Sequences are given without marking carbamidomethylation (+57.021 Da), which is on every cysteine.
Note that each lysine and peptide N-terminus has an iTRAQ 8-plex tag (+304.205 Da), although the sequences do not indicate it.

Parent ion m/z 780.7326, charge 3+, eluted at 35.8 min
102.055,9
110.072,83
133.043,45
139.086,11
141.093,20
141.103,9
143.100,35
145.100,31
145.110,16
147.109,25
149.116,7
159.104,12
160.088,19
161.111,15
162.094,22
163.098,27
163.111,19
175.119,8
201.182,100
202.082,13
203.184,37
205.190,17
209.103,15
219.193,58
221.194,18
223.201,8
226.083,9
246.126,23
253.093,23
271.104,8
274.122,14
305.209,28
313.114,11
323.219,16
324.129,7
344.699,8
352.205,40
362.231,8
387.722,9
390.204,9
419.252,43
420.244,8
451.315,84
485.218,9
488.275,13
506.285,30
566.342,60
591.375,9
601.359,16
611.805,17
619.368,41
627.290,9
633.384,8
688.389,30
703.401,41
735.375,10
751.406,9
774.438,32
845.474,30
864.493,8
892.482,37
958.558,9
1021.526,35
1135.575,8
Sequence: NSLCIENSCIAAHDK
Match probability: 99%
Not ruled out: n/a
Modified residues: only the fixed ones
Monoisotopic mass: 2339.1823 Da
Error: -2.7 ppm
Intensity explained: 54%
Protein: Transforming growth factor-beta-induced protein ig-h3 (TGFBI, Q15582)
Position in protein: 470-484
Species: Homo sapiens
Stretches of unproven order: C4-I5, S8-C9
Matched peaks:
y1: 451.315
y2: 566.342
y3: 703.401
y3^2: 352.205
y4: 774.438
y4^2: 387.722
y5: 845.474
y6: 958.558
b1: 419.252
b2: 506.285
b3: 619.368
b5: 892.482
b6: 1021.526
b7: 1135.575
b2-H2O: 488.275
b3-H2O: 601.359
a3: 591.375
a5: 864.493
internal NS: 202.082
internal AH: 209.103
internal LC-CO: 246.126
internal HD: 253.093
internal LC: 274.122
internal AHD: 324.129
imm. E: 102.055
imm. H: 110.072
imm. C(cam): 133.043
cleaved tag: 305.209

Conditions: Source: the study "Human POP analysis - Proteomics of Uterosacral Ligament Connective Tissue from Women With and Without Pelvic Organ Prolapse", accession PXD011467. The specimen is from Homo sapiens. Sample details: material: uterosacral ligament connective tissue. Digestion was done with trypsin. Analysis was carried out on Q Exactive.